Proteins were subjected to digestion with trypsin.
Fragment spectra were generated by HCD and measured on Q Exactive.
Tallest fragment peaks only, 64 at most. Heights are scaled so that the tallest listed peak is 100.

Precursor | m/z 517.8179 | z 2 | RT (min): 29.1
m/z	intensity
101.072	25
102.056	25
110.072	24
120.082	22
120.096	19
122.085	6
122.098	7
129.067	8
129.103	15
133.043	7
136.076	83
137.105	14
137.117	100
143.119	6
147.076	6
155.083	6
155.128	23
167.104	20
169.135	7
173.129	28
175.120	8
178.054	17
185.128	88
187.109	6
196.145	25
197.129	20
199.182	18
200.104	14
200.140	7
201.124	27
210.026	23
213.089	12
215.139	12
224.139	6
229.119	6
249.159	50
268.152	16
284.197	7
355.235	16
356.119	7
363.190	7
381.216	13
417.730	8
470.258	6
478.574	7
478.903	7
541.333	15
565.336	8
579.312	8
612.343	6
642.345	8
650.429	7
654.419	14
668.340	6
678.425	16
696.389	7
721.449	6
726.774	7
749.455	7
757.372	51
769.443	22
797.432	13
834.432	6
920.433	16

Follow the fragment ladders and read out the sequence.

The precursor at m/z 517.8179, charge 2+, has a neutral mass of 1033.621 Da.

y ladder (C-terminus first), start = water + proton (19.018):
y1 185.128: +166.110 = R(+10.01)
y(n) 541.333: +356.205 = an open gap
y(n) 654.419: +113.086 = L/I
y(n) 769.443: +115.024 = D
From: last y ion; to: whole peptide (MH+); difference: 265.19 = an open gap

The b-ion series, read from the N-terminus, with a start of 1.007 (one proton):
b(n) 381.216: +380.209 = an open gap
b(n) 565.336: +184.120 = possibly A + L/I (order not shown)
b(n) 678.425: +113.089 = L/I
b(n) 749.455: +71.030 = A
Last b ion to MH+ minus water: 267.16 = an open gap

b 565.336 plus y 541.333 differs from the neutral mass plus two protons by 71.03 = A
b 749.455 plus y 185.128 differs from the neutral mass plus two protons by 101.05 = T

The steps fix {265.19}DLALATR[Label:13C(6)15N(4)], where a mass stands for residues that they leave open. Read L as L or I.

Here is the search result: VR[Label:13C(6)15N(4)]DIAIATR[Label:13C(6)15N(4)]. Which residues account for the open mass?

The gap of 265.19 is VR[Label:13C(6)15N(4)], calculated 265.178.
Calculated mass 1033.615 Da; observed 1033.621 Da.

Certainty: 0.99
Peak identities: 185.128 (y1); 541.333 (y5); 654.419 (y6); 769.443 (y7); 381.216 (b3); 565.336 (b5); 678.425 (b6); 749.455 (b7); 249.159 (b2-NH3); 650.429 (a6)